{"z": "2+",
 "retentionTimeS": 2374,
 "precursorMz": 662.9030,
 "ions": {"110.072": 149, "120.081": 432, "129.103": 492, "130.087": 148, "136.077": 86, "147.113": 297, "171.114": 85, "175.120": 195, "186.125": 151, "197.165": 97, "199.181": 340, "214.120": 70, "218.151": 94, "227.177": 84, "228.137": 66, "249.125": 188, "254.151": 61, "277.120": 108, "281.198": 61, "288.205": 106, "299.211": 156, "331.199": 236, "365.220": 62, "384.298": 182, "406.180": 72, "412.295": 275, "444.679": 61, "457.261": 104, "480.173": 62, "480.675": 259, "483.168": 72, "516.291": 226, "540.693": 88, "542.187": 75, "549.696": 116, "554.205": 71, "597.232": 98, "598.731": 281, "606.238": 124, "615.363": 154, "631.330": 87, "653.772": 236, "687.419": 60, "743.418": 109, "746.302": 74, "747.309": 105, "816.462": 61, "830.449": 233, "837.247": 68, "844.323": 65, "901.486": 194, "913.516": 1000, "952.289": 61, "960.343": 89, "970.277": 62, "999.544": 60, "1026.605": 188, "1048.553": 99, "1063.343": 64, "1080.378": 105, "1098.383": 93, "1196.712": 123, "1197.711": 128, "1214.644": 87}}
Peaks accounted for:
175.120 y1
186.125 b2
281.198 b3-H2O
299.211 b3
384.298 a4
412.295 b4
457.261 y8^2
687.419 y6
816.462 y7
913.516 y8
1026.605 y9
1196.712 y11
1197.711 y11+i
Likeliest peptide: KGILPEATIINR
Chance of being right: 99%
Alternative assignments: none
Mods: none; Theoretical neutral mass: 1323.7874 Da; Mass error: +3.0 ppm; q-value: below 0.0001; Source protein: ATPase expression protein 1, mitochondrial (AEP1, P32493); Residues: 312-323; Taxon: Saccharomyces cerevisiae

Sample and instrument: The specimen is from Saccharomyces cerevisiae. Percoll-gradient purified mitochondria from YPGlyA-grown cells, guanidine lysis, acetone precipitation, tryptic digestion; Evosep One with Orbitrap Exploris 480, DDA positive mode; searches include phosphoadenosine (HKSTY) and phosphorylation variable modifications. Experimental condition: material: mitochondria; genotype: wild type; method: Orbitrap Exploris 480, DDA positive mode. The protein sample was treated with trypsin for digestion. Ion dissociation was performed by HCD.